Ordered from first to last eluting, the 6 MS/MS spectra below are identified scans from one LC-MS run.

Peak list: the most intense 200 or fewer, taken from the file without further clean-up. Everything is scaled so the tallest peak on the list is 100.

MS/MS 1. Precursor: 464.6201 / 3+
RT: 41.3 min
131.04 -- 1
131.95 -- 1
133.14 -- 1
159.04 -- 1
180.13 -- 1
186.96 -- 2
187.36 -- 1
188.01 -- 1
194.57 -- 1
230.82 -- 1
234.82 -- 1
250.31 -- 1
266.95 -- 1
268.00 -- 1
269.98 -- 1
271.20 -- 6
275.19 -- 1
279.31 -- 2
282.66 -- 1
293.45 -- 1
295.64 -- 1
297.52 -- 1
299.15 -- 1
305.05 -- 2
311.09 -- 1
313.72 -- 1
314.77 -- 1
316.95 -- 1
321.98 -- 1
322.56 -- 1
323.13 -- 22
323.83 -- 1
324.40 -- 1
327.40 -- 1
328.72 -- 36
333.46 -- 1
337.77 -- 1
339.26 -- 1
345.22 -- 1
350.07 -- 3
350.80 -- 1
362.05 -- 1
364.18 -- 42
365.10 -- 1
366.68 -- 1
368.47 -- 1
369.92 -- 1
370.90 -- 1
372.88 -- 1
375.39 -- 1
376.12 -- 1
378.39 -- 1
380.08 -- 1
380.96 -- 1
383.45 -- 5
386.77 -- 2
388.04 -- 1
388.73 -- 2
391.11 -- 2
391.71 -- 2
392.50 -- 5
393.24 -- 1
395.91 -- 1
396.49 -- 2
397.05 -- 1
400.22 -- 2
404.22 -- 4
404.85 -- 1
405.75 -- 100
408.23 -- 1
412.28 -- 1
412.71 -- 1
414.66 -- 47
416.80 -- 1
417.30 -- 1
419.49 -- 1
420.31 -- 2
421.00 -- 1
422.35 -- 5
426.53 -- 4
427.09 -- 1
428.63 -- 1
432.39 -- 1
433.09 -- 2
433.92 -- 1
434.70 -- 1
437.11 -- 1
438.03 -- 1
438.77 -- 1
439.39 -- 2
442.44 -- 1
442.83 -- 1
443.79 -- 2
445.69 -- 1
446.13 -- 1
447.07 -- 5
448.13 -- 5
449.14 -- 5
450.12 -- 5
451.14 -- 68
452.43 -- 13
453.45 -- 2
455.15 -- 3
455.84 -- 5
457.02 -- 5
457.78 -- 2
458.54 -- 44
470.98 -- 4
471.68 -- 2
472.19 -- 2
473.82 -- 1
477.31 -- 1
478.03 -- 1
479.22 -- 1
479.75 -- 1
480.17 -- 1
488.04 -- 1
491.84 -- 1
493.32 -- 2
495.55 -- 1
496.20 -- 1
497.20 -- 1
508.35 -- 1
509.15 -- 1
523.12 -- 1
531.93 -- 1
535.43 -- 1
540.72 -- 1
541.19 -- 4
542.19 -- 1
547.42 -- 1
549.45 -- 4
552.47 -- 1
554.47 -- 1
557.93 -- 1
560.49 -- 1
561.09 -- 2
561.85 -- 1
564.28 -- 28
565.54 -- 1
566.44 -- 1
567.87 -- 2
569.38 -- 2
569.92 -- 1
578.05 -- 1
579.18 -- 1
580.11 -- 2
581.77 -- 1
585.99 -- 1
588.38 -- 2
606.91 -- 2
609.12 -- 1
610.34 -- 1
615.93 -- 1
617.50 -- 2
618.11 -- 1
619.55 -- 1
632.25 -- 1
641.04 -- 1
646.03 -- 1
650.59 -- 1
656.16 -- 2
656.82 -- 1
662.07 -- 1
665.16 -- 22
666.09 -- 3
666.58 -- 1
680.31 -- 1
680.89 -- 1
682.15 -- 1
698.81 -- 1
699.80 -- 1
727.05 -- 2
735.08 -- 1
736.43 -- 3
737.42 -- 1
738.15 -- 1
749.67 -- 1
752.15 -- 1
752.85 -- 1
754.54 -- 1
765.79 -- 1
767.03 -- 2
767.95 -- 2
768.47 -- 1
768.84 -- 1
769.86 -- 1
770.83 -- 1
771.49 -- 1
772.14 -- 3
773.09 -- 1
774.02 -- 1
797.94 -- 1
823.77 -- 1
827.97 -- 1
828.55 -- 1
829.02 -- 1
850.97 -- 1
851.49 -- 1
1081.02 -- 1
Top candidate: (+304.21)-VHN(+0.98)ATIK(+304.21), 95%
Explained intensity: 61%
Peak annotations:
| m/z | ion |
|---|---|
| 271.20 | b2^2+ |
| 328.72 | b3^2+ |
| 364.18 | b4^2+ |
| 404.22 | b1 |
| 405.75 | b5-H2O^2+ |
| 414.66 | b5^2+ |
| 451.14 | y1 |
| 458.54 | p-H2O^3+ |
| 541.19 | b2 |
| 542.19 | b2 isotope |
| 564.28 | y2 |
| 665.16 | y3 |
| 666.09 | y3 isotope |
| 736.43 | y4 |
| 737.42 | y4 isotope |

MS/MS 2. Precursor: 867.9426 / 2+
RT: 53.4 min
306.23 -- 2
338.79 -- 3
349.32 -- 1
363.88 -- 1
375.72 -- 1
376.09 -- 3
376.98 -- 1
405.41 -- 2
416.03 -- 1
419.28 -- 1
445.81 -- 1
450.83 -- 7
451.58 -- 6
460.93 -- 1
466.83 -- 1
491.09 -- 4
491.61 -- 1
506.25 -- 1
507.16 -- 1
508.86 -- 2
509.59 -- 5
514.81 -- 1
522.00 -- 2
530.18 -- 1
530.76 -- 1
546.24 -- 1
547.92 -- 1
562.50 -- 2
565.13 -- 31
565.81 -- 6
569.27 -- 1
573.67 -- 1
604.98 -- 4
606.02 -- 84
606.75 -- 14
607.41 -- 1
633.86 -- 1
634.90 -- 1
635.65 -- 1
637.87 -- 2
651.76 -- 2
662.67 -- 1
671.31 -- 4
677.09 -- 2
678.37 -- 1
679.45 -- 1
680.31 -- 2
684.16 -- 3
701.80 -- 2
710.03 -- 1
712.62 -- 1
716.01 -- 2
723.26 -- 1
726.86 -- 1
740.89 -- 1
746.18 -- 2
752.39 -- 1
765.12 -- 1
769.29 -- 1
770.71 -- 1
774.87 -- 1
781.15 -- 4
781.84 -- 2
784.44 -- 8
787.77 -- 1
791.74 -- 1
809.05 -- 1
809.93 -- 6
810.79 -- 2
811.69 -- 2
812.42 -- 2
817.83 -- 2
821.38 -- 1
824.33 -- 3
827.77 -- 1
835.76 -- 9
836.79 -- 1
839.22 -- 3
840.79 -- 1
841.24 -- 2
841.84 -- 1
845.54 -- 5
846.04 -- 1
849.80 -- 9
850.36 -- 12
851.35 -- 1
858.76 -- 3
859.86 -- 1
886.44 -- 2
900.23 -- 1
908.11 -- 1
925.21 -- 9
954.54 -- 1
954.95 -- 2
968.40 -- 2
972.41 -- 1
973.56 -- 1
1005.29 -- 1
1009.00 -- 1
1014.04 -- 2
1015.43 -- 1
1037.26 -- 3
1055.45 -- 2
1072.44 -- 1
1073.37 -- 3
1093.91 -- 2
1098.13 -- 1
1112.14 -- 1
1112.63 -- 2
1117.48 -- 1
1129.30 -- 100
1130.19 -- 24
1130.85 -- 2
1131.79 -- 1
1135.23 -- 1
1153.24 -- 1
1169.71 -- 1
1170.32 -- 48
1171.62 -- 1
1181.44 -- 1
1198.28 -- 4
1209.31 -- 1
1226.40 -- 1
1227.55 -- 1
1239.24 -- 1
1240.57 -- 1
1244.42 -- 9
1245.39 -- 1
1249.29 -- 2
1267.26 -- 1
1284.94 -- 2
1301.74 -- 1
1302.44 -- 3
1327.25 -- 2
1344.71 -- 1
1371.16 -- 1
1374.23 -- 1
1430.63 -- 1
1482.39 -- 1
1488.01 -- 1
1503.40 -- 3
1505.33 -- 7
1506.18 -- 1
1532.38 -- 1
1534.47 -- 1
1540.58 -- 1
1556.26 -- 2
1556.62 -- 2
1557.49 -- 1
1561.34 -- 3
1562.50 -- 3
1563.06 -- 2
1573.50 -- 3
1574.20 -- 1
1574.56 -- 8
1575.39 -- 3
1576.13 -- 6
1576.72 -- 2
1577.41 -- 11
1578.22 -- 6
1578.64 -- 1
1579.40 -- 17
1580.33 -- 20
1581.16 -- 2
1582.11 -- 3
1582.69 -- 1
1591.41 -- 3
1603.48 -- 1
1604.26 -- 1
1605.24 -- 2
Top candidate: (+304.21)-GEN(+0.98)GFGSTDNK(+304.21), 90%
Explained intensity: 49%
Peak annotations:
| m/z | ion |
|---|---|
| 491.09 | b2 |
| 565.13 | y2 |
| 606.02 | b3 |
| 680.31 | y3 |
| 781.15 | y4 |
| 839.22 | a6 |
| 850.36 | y5-H2O or b6-NH3 |
| 858.76 | p-H2O^2+ |
| 925.21 | y6 |
| 1037.26 | b8-H2O |
| 1129.30 | y8 |
| 1130.19 | y8 isotope |
| 1170.32 | b9 |
| 1244.42 | y9 |
| 1245.39 | y9 isotope |

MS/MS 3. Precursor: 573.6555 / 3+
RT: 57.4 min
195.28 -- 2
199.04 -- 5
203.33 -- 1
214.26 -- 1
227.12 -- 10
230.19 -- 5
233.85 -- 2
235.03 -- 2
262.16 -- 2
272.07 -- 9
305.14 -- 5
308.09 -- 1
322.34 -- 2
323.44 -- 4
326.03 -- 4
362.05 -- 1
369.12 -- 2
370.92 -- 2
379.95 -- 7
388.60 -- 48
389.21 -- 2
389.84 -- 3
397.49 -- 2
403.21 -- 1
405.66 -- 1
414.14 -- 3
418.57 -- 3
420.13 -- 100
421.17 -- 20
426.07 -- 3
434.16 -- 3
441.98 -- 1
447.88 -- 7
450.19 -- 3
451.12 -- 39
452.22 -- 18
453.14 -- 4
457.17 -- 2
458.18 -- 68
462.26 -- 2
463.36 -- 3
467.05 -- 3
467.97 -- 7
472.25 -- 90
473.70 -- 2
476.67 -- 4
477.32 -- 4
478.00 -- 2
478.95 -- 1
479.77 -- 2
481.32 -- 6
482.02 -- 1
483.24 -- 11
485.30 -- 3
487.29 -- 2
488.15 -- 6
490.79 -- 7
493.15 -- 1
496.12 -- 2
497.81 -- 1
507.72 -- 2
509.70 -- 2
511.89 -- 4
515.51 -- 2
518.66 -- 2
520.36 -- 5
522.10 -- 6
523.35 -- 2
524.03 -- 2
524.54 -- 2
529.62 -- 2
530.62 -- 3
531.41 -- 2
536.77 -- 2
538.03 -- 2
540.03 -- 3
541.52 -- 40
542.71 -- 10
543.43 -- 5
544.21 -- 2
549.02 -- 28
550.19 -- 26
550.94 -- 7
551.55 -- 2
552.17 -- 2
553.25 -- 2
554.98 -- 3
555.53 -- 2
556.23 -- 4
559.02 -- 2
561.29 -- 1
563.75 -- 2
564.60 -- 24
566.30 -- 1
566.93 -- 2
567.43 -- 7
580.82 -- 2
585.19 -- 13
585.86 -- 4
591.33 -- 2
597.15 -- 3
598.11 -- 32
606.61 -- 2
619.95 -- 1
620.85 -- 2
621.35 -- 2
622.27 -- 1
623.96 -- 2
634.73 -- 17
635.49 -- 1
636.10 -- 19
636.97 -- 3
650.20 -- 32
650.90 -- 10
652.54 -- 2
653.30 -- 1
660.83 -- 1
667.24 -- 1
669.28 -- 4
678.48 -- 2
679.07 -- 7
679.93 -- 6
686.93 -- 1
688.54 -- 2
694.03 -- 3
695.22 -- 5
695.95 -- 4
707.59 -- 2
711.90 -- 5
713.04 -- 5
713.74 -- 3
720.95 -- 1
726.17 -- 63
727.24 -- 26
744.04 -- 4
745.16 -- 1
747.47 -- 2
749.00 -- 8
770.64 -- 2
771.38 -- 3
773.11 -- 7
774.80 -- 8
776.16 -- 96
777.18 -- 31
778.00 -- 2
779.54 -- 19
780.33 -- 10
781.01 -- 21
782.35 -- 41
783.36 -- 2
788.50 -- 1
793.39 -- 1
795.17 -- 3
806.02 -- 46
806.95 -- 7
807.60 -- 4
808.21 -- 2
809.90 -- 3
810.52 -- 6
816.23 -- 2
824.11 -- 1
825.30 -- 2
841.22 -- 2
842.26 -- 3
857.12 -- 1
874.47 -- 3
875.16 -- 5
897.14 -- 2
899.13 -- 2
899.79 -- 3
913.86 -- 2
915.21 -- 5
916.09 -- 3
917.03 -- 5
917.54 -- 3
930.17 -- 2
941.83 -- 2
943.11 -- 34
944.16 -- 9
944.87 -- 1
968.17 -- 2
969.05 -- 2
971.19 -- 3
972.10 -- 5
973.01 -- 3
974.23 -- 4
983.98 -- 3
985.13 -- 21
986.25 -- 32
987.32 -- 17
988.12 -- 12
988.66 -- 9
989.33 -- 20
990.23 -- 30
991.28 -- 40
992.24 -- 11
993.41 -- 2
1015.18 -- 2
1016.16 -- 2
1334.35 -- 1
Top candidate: (+304.21)-N(+0.98)SELGHPEVK(+304.21), 98%
Explained intensity: 36%
Peak annotations:
| m/z | ion |
|---|---|
| 388.60 | y4^2+ |
| 420.13 | b1 |
| 421.17 | b1 isotope |
| 451.12 | y1 |
| 472.25 | b6^2+ |
| 585.19 | b8^2+ |
| 634.73 | b9^2+ |
| 636.10 | b3 |
| 636.97 | b3 isotope |
| 650.20 | y9^2+ |
| 749.00 | b4 |
| 776.16 | y4 |
| 777.18 | y4 isotope |
| 806.02 | b5 |
| 806.95 | b5 isotope |
| 943.11 | b6 |
| 944.16 | b6 isotope |

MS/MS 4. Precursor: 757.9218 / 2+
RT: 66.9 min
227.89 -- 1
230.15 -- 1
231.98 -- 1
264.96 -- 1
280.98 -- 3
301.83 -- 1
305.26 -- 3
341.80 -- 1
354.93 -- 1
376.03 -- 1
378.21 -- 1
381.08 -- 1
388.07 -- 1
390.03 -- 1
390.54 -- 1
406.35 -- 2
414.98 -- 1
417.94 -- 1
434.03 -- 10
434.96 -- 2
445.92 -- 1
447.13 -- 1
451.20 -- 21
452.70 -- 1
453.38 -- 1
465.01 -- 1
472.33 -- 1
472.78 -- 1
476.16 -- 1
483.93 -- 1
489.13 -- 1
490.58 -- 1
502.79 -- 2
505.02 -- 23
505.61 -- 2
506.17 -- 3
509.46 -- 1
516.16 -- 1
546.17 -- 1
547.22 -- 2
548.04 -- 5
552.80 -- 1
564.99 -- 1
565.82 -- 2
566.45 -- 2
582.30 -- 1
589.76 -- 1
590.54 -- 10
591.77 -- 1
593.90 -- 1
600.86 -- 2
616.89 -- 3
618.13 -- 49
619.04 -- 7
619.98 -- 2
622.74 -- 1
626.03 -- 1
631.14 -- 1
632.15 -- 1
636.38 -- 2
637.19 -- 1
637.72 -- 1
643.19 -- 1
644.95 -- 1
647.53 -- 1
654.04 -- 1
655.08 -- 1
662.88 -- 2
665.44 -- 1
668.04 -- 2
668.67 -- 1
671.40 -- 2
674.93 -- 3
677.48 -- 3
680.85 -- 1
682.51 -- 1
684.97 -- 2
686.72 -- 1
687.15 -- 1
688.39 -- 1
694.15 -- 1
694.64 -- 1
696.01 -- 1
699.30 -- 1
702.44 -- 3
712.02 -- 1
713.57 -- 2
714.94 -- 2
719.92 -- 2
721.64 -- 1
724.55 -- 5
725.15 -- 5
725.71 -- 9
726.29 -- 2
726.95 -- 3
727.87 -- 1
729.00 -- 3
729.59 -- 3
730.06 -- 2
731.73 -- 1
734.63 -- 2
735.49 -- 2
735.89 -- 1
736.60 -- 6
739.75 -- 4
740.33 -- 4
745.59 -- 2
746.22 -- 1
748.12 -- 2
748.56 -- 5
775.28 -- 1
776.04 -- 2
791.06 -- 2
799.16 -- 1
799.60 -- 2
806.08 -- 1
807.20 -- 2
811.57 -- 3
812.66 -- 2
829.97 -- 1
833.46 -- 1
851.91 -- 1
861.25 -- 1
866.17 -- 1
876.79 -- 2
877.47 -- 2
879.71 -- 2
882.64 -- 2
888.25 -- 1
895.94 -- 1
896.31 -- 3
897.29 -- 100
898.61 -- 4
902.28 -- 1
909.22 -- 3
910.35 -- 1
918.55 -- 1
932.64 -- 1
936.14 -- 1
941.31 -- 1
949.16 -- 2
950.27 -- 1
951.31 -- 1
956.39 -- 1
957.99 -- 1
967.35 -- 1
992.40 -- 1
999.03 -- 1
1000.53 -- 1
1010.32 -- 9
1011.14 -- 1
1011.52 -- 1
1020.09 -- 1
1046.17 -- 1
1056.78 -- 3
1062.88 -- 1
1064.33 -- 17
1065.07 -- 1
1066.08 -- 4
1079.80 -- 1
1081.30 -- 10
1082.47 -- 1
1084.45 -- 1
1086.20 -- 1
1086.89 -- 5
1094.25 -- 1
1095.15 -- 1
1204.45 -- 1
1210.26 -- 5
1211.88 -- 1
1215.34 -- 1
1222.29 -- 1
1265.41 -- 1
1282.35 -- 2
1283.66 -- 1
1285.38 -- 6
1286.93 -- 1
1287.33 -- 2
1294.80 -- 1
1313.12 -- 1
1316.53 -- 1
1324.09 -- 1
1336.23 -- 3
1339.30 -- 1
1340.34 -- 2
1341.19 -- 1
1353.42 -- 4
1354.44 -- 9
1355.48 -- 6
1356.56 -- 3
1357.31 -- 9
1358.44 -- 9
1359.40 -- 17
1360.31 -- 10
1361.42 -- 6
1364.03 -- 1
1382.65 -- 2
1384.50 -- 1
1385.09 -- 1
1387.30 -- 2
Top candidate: (+304.21)-EAIPAM(+31.99)DK(+304.21), 90%
Explained intensity: 42%
Peak annotations:
| m/z | ion |
|---|---|
| 434.03 | b1 |
| 434.96 | b1 isotope |
| 451.20 | y1 |
| 505.02 | b2 |
| 505.61 | y6^2+ |
| 548.04 | y2-H2O |
| 618.13 | b3 |
| 619.04 | b3 isotope |
| 897.29 | y5 |
| 1010.32 | y6 |
| 1011.14 | y6 isotope |
| 1064.33 | b7 |
| 1081.30 | y7 |
| 1082.47 | y7 isotope |

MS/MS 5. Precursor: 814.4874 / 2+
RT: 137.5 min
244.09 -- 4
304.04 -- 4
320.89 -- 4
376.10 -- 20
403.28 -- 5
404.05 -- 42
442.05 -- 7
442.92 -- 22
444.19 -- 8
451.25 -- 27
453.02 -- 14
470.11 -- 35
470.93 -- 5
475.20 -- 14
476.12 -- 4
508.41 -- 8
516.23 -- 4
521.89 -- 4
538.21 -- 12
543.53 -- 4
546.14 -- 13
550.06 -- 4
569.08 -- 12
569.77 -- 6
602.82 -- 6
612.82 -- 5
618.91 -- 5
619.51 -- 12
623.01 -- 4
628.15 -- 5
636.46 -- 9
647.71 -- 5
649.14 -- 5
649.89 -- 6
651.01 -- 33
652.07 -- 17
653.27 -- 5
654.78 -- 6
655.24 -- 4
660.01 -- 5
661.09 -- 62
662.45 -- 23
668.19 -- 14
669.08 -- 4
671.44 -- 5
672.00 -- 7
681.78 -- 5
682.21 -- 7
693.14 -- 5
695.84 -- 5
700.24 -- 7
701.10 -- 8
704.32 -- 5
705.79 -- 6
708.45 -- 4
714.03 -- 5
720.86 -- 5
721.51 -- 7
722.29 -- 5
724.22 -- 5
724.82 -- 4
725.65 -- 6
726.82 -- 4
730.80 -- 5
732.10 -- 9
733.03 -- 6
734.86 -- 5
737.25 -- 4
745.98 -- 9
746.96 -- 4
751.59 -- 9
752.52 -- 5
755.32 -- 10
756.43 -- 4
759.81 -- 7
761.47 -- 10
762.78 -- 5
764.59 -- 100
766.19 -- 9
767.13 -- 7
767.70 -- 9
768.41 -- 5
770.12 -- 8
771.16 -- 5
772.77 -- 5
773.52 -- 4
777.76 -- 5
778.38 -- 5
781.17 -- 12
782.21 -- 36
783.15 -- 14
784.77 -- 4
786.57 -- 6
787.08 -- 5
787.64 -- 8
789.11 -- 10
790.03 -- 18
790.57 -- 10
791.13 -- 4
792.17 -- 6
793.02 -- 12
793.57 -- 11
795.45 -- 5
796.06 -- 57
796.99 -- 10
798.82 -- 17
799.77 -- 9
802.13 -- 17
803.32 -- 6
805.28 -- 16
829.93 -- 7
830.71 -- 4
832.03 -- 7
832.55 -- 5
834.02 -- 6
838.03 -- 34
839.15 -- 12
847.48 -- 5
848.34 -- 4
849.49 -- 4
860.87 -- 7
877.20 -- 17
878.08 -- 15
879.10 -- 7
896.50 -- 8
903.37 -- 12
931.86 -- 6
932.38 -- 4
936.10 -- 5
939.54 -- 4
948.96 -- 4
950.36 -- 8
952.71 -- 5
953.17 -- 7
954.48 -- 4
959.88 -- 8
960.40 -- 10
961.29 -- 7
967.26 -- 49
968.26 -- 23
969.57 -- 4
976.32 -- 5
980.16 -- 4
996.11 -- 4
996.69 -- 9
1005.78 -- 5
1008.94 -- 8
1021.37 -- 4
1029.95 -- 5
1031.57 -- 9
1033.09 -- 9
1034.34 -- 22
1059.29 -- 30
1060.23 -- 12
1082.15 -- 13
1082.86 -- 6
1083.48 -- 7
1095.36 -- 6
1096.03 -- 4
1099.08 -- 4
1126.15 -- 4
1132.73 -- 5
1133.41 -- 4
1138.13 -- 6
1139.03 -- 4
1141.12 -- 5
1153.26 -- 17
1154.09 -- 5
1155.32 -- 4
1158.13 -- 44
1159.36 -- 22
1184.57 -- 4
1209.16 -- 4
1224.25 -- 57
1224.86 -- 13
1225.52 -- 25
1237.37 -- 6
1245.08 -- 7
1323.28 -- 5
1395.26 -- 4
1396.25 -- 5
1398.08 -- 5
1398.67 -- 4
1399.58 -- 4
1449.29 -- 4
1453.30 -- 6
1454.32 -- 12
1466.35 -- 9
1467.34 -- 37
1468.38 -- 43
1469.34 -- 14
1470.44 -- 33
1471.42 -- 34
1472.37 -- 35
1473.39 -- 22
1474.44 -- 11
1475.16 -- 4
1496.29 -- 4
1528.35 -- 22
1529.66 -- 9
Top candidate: (+304.21)-VAADEGLVVPVVR, 99%
Explained intensity: 23%
Peak annotations:
| m/z | ion |
|---|---|
| 376.10 | a1 |
| 404.05 | b1 |
| 453.02 | y4-NH3 |
| 470.11 | y4 |
| 470.93 | y4 isotope |
| 475.20 | b2 |
| 476.12 | b2 isotope |
| 546.14 | b3 |
| 569.08 | y5 |
| 661.09 | b4 |
| 668.19 | y6 |
| 669.08 | y6 isotope |
| 781.17 | y7 |
| 790.03 | b5 |
| 805.28 | p-H2O^2+ |
| 960.40 | b7 |
| 961.29 | b7 isotope |
| 967.26 | y9 |
| 968.26 | y9 isotope |
| 1059.29 | b8 |
| 1060.23 | b8 isotope |
| 1082.15 | y10 |
| 1153.26 | y11 |
| 1154.09 | y11 isotope |
| 1224.25 | y12 |

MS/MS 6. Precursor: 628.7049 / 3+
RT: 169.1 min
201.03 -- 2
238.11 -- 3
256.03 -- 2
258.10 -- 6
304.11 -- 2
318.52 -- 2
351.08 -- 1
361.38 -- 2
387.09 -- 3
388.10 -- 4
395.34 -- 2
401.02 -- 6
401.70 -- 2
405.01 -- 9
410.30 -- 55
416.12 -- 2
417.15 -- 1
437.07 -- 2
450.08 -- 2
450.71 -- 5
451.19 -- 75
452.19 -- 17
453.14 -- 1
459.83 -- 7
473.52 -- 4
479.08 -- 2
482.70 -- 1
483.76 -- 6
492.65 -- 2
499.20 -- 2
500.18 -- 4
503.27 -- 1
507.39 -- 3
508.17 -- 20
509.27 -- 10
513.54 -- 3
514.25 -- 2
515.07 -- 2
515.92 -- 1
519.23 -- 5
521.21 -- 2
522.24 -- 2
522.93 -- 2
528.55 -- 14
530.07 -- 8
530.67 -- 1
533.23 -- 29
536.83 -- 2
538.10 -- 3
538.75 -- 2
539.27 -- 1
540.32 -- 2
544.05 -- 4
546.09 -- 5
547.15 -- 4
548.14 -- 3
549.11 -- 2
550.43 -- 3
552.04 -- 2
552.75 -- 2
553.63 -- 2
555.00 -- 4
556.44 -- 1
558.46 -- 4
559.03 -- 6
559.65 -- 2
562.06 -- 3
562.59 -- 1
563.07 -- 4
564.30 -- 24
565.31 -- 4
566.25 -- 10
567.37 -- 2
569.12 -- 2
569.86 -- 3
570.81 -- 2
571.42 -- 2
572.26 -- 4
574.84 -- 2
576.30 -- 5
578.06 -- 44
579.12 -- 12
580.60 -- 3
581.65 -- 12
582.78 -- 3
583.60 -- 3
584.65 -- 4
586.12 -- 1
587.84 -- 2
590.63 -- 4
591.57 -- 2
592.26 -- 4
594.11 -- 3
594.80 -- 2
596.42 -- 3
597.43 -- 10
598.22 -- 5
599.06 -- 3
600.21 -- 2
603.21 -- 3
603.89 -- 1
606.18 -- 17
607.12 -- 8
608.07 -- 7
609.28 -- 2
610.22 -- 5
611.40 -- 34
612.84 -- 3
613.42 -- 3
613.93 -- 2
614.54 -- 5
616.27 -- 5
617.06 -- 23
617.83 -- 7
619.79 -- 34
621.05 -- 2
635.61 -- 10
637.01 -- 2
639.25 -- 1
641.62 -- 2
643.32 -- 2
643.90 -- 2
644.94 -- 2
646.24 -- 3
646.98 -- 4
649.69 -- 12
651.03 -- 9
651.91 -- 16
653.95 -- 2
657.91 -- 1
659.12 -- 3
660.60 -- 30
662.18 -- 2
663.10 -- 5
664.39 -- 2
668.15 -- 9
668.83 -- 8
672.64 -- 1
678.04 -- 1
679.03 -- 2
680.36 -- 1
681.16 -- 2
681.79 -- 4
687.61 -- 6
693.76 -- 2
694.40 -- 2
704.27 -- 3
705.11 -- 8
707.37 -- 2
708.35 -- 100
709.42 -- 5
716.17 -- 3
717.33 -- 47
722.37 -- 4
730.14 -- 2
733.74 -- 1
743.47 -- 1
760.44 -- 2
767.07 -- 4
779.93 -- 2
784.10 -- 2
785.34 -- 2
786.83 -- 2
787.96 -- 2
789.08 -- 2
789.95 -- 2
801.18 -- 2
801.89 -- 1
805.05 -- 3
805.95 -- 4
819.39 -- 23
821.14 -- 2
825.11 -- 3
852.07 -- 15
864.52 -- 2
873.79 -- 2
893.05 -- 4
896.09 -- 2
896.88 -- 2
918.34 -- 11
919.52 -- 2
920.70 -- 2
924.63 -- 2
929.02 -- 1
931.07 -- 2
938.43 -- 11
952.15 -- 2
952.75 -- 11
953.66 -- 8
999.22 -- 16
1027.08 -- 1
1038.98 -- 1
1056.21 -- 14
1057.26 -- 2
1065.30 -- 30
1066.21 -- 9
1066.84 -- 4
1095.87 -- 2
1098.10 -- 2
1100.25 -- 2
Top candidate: (+304.21)-EIIEEFPASLK(+304.21), 99%
Explained intensity: 37%
Peak annotations:
| m/z | ion |
|---|---|
| 410.30 | y5^2+ |
| 451.19 | y1 |
| 452.19 | y1 isotope |
| 533.23 | b6^2+ |
| 564.30 | y2 |
| 565.31 | y2 isotope |
| 581.65 | b7^2+ |
| 617.06 | b8^2+ |
| 651.91 | b9-H2O^2+ |
| 708.35 | b10-H2O^2+ |
| 717.33 | b10^2+ |
| 722.37 | y4 |
| 819.39 | y5 |
| 918.34 | b5 |
| 919.52 | b5 isotope |
| 1065.30 | b6 |
| 1066.21 | b6 isotope |

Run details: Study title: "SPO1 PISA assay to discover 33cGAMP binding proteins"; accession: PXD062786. In terms of species, the sample is from Bacillus phage SPO1. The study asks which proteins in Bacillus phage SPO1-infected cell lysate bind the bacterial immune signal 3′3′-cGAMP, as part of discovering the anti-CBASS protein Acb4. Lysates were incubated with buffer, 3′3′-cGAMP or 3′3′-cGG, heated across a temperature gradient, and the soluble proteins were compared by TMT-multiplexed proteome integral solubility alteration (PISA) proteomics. Sample conditions: material: phage-infected cell lysate; extract: soluble protein after heat treatment (PISA); multiplexed conditions: buffer control, 3′3′-cGAMP 200 µM, 3′3′-cGG 200 µM; heat gradient 48–58 °C. The enzyme used for digestion was trypsin. Fragmentation by CID; spectra measured on Orbitrap Eclipse. Fragments were measured at unit resolution, so match them within 0.5 m/z.